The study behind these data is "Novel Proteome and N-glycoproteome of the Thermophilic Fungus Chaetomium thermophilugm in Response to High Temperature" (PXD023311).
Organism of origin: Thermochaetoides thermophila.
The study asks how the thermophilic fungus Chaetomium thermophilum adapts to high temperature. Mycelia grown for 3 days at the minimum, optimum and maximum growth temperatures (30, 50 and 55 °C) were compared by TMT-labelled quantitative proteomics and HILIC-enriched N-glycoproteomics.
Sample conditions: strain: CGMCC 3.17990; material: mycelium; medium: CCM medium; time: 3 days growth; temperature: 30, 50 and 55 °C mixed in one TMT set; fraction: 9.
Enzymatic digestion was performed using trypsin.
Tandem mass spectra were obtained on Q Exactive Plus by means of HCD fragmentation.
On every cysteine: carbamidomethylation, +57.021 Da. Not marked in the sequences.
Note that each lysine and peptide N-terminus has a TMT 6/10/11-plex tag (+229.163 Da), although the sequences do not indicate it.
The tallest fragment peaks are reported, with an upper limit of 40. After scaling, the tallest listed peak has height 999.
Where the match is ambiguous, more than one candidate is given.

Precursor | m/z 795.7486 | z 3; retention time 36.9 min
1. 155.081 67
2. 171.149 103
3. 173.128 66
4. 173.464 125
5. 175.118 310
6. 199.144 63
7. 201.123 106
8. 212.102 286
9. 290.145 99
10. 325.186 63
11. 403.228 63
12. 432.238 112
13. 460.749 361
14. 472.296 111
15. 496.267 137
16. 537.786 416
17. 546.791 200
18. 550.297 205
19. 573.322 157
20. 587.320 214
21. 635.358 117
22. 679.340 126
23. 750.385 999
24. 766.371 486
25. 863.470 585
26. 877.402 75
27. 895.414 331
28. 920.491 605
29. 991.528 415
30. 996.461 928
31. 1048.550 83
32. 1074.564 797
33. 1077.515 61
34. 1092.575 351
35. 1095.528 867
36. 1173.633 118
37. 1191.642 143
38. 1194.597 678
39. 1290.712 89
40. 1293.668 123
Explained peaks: 175.118 -> y1; 290.145 -> y2; 403.228 -> y3; 550.297 -> y4; 679.340 -> y5; 766.371 -> y6; 895.414 -> y7; 996.461 -> y8; 1095.528 -> y9; 1194.597 -> y10; 1293.668 -> y11; 472.296 -> b2; 635.358 -> b3; 750.385 -> b4; 863.470 -> b5; 920.491 -> b6; 991.528 -> b7; 1092.575 -> b8; 1191.642 -> b9; 1290.712 -> b10; 877.402 -> y7-H2O; 1077.515 -> y9-H2O; 1074.564 -> b8-H2O; 1173.633 -> b9-H2O; 171.149 -> internal VV-CO; 173.128 -> internal TV-CO; 199.144 -> internal VV; 201.123 -> internal TV
Possible peptides:
* ELYDLGATVVVTESEFLDR - very strong
Chemical formula: C104[13C]4H170N23[15N]O36 | Calculated mass: 2384.2314 Da | Intensity explained: 80% | Bonds covered: 17 of 18 | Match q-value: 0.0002 | Neutral mass: 2384.224 Da